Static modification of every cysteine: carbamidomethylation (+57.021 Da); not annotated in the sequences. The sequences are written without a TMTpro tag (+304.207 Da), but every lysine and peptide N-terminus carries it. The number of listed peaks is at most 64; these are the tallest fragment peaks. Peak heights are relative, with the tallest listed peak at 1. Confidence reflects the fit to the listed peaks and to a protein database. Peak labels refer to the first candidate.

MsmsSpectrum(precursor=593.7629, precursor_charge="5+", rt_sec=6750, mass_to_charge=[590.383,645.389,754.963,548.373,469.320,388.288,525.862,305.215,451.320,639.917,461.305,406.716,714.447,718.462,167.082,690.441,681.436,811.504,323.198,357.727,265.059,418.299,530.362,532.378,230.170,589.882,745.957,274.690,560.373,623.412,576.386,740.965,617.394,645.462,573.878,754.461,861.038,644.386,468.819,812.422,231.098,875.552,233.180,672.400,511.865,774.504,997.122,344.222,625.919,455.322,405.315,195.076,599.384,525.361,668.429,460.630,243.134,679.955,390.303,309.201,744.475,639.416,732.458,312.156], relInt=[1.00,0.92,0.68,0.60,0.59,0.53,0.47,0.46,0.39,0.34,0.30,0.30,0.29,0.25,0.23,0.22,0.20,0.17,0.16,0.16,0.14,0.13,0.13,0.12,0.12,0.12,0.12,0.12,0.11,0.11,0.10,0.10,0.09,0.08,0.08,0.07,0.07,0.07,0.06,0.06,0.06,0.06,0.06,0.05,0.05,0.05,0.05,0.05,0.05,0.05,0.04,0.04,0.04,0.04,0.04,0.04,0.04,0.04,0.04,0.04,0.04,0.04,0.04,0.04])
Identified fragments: y1 at 451.320 | y2 at 548.373 | y2^2 at 274.690 | y4 at 812.422 | y4^2 at 406.716 | y6^2 at 672.400 | b1 at 418.299 | b3^2 at 469.320 | b4^2 at 525.862 | b5^2 at 590.383 | b6^2 at 639.917 | b7^2 at 690.441 | b8^2 at 754.963 | b9^2 at 811.504 | b10^2 at 861.038 | b11^3 at 718.462 | y2-18 at 530.362 | y3-98 at 617.394 | y3-98^2 at 309.201 | y4-98 at 714.447 | y4-98^2 at 357.727 | y5-98^2 at 573.878 | y6-98^2 at 623.412 | y7-98^2 at 679.955 | y8-98^2 at 744.475 | b7-18^2 at 681.436 | b8-18^2 at 745.957 | a1 at 390.303 | internal-TE at 231.098 | internal-LE at 243.134 | internal-PS(ph) at 265.059 | internal-VK at 532.378 | internal-IVK at 645.462 | internal-KLEV at 774.504 | cleaved tag at 305.215
Putative peptide: ISKLEVTEIVKPS(ph)PK (prob. 99%)
Mods: phosphorylation on S13
Monoisotopic mass: 2963.7818 Da
Error: -1.3 ppm
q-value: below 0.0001
Protein's organism: Homo sapiens
Neutral mass: 2963.778 Da
Residues the ladder does not order: S2-K3, P12-S13

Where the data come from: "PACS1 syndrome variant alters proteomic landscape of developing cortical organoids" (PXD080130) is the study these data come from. The sample was sourced from Homo sapiens. Organoids were sonicated and digested with trypsin on S-Traps, then labelled in five TMTpro 16-plexes with a pooled reference channel. Peptides were split for high-pH reverse-phase fractionation (8 fractions) and Fe-NTA phosphopeptide enrichment (5 fractions), then analysed on an Orbitrap Fusion Lumos. Experimental condition: material: cortical organoids. The proteins were cleaved with trypsin. Instrument = Orbitrap Fusion Lumos; fragmentation = HCD.